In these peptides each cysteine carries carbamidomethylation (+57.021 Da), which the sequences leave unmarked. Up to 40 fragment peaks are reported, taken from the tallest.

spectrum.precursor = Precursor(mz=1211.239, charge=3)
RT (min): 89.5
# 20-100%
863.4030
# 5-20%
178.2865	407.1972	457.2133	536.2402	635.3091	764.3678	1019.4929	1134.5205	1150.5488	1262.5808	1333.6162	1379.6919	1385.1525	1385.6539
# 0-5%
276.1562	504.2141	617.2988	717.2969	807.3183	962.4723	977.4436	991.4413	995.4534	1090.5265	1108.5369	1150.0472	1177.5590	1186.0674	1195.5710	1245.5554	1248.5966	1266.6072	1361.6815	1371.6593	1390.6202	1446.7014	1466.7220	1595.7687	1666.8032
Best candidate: ITECLFSGSLSALSEADFEQLAQDGVPMVEMEK
Estimated probability: 0.99
Not ruled out: none found
PTMs: only the fixed ones | Calculated monoisotopic mass: 3630.6780 Da | Intensity explained: 82% | Bonds covered: 22 of 32 | Order not fixed by the main ion series: I1-C4, S7-S9, D17-Q20, P27-M28, E32-K33
Annotation:
- y2, 276.1562
- y3, 407.1972
- internal PMVE, 457.2133
- b4, 504.2141
- y4, 536.2402
- b5, 617.2988
- y5, 635.3091
- internal PMVEME, 717.2969
- b6, 764.3678
- y7, 863.4030
- y8, 962.4723
- b9-H2O, 977.4436
- b9, 995.4534
- y9, 1019.4929
- b10-H2O, 1090.5265
- b10, 1108.5369
- y10, 1134.5205
- b11-H2O, 1177.5590
- b11, 1195.5710
- y11-NH3, 1245.5554
- b12-H2O, 1248.5966
- y11, 1262.5808
- b12, 1266.6072
- y12, 1333.6162
- b13-H2O, 1361.6815
- b13, 1379.6919
- y13, 1446.7014
- b14, 1466.7220
- b15, 1595.7687
- b16, 1666.8032

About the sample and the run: This one is from Escherichia coli. The study examines how the 30S ribosomal subunit is recruited to mRNAs by ribosomal protein bS1 and RNA polymerase, combining cryo-EM, single-molecule fluorescence and whole-cell cross-linking mass spectrometry. These runs are peptide size-exclusion fractions of one cross-linked E. coli sample enriched by RNA polymerase (RpoB) pull-down, each injected once or twice. Recorded for this sample: fraction: peptide SEC fraction 5. The protein sample was treated with trypsin for digestion. Instrument: Orbitrap Fusion Lumos, HCD.